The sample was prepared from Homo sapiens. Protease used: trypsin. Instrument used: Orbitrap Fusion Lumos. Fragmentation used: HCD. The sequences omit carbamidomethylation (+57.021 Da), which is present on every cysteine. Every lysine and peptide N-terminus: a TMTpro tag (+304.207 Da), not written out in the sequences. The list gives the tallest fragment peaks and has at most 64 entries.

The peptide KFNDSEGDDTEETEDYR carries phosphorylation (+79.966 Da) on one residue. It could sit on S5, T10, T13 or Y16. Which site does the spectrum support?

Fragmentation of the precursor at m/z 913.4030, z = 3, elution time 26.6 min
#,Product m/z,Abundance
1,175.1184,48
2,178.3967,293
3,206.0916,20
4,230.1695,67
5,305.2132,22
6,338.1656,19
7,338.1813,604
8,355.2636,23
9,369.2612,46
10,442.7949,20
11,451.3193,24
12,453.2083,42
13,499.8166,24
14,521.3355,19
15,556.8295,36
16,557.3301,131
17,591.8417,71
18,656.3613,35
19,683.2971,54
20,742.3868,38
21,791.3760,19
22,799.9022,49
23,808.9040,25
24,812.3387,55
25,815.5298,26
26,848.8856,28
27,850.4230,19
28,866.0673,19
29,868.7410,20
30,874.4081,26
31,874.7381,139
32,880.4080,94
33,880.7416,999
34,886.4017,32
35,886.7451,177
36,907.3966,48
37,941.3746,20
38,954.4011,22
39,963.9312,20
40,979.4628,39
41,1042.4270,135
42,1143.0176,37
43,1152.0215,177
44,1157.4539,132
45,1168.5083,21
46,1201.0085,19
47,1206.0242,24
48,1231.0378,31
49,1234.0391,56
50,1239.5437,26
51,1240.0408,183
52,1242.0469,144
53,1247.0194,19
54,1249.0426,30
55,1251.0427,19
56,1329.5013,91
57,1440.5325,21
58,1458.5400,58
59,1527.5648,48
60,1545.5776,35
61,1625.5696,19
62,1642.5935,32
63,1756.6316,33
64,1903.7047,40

site: S5 | peptide: KFNDS(ph)EGDDTEETEDYR. ion(s): y8 at 1042.4270, y9 at 1157.4539 and y11 at 1329.5013 | fits: S5 | does not fit: T10. Agreement with y8 at 1042.4270, y9 at 1157.4539 and y11 at 1329.5013 is found for S5 but not for T13. y2 at 338.1813, y8 at 1042.4270 and y9 at 1157.4539: consistent with S5, not with Y16.

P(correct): 99%
Peak labels: y1 at 175.1184 | cleaved tag at 305.2132 | y2 at 338.1813 | b1^2 at 369.2612 | b2^2 at 442.7949 | y3 at 453.2083 | b3^2 at 499.8166 | b4^2 at 557.3301 | b5-H3PO4^2 at 591.8417 | b6-H3PO4^2 at 656.3613 | y5 at 683.2971 | b8-H3PO4^2 at 742.3868 | b8^2 at 791.3760 | b9-H3PO4^2 at 799.9022 | y6 at 812.3387 | b9^2 at 848.8856 | b10-H3PO4^2 at 850.4230 | parent-H3PO4^3 at 880.7416 | parent-H2O^3 at 907.3966 | y7 at 941.3746 | b11^2 at 963.9312 | b12-H3PO4^2 at 979.4628 | y8 at 1042.4270 | b15-H3PO4^2 at 1152.0215 | y9 at 1157.4539 | b15^2 at 1201.0085 | y11 at 1329.5013 | y12-H2O at 1440.5325 | y12 at 1458.5400 | y13-H3PO4 at 1527.5648 | y14-H3PO4 at 1642.5935 | y15-H3PO4 at 1756.6316 | y16-H3PO4 at 1903.7047